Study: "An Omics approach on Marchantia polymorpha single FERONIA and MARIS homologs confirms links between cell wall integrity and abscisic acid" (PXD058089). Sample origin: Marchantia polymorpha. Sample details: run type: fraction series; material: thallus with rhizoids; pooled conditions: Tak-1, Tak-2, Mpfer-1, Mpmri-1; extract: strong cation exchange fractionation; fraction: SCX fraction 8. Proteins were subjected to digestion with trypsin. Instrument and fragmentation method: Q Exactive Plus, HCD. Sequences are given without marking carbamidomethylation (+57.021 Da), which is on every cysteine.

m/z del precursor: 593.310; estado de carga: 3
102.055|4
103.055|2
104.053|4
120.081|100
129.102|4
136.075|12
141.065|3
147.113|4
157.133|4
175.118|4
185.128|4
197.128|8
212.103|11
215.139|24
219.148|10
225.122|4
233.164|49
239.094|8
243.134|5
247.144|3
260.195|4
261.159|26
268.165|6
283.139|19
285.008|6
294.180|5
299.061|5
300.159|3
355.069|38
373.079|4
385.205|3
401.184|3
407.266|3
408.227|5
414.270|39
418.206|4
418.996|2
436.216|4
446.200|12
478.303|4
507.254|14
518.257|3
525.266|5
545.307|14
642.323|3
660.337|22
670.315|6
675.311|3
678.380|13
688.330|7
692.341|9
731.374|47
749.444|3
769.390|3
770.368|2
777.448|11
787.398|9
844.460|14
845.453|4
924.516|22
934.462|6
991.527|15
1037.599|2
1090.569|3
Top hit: ELPNAYVFIADMPGLK - high, 99%
Chemical formula: C83H128N18O23S
Theoretical neutral mass: 1776.9120 Da
Share of listed intensity explained: 65%
Backbone bonds with an ion: 11 of 15
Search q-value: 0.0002
Protein match: SHSP domain-containing protein (AXG93_1660s1430, A0A176VR50)
Taxon: Marchantia polymorpha
Peaks accounted for: a1 102.055 | M immonium 104.053 | F immonium 120.081 | y1-H2O 129.102 | Y immonium 136.075 | y1 147.113 | internal-IA-CO 157.133 | internal-IA 185.128 | internal-PN 212.103 | a2 215.139 | internal-VF-CO 219.148 | b2-H2O 225.122 | b2 243.134 | internal-VF 247.144 | y2 260.195 | internal-PGL 268.165 | internal-PNA 283.139 | y4 414.270 | b4-H2O 436.216 | internal-PNAY 446.200 | b5-H2O 507.254 | b5 525.266 | y5 545.307 | y6-H2O 642.323 | y6 660.337 | b6-H2O 670.315 | b6 688.330 | internal-PNAYVF 692.341 | y7 731.374 | b7-H2O 769.390 | b7-NH3 770.368 | b7 787.398 | y8 844.460 | b8 934.462 | y9 991.527
Likely co-fragmented peptide: FLFVAEAIFK, 2+, precursor 592.84. Ions: b2 261.159 | y2 294.180 | y3 407.266 | b3 408.227 | y4 478.303 | y6 678.380 | y7 777.448 | y8 924.516 | y9 1037.599